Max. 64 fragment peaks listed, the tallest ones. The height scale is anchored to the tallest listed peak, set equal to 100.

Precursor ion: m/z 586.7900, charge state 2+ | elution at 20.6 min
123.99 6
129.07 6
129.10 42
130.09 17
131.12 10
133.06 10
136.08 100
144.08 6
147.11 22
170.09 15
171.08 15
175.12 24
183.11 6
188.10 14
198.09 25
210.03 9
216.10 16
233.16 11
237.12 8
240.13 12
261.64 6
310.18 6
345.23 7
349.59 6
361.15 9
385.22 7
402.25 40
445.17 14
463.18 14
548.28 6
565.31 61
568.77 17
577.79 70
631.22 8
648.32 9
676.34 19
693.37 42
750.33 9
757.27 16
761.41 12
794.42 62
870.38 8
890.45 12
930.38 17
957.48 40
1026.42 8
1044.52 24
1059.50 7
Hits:
1. QSYTQYGGLR (prob. 0.99)
Modified residues: none
Elemental formula: C51H77N15O17
Theoretical neutral mass: 1171.5622 Da
Backbone bonds with an ion: 8 of 9
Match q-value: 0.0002
Neutral mass: 1171.565 Da
Order taken from the database: G8-L9
Fragment ions:
y1 175.12
y3 345.23
y4 402.25
y5 565.31
y6 693.37
y7 794.42
y8 957.48
y9 1044.52
b2 216.10
y4-NH3 385.22
y5-NH3 548.28
y6-NH3 676.34
b2-H2O 198.09
b3-H2O 361.15
b4-NH3 463.18
a2 188.10
p-H2O^2+ 577.79
immonium Y 136.08

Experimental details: Sample conditions: organism: Plasmodium falciparum; strain: NF54; extract: streptavidin pull-down of biotinylated proteins; method: nanoLC-MS/MS Orbitrap Exploris 480 DDA positive mode. enzyme=trypsin. Fragmentation was carried out by HCD.